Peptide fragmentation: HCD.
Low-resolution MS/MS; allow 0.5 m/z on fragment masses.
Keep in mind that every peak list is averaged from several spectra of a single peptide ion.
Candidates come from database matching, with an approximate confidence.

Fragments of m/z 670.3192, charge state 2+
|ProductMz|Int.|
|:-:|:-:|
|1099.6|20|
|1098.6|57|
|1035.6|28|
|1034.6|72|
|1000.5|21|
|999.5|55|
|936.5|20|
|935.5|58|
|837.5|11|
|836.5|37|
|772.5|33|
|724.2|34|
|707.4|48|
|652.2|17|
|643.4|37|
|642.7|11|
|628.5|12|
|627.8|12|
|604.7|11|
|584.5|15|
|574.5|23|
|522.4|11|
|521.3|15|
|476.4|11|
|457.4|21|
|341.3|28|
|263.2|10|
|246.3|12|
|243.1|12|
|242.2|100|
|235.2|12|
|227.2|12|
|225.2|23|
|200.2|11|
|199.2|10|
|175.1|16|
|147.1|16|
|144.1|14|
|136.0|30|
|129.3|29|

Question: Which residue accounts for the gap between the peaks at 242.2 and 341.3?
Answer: For a gap of 99.1, the match is valine (V), with residue mass 99.1.

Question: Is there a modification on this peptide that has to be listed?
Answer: Yes, as follows: oxidation on M10.

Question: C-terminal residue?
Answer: Arginine, symbol R.

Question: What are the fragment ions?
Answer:
m/z 175.1: y1
m/z 246.3: y2
m/z 521.3: y5
m/z 707.4: y7
m/z 836.5: y8
m/z 999.5: y9
m/z 1098.6: y10
m/z 242.2: b2
m/z 341.3: b3
m/z 225.2: b2-NH3
m/z 476.4: a4
m/z 136.0: imm(Y)
m/z 837.5: y8 iso1
m/z 1000.5: y9 iso1
m/z 1099.6: y10 iso1

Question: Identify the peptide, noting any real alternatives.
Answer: IQVYEGEGAM(ox)AR (firm, 99%)

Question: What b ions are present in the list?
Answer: b2 and b3.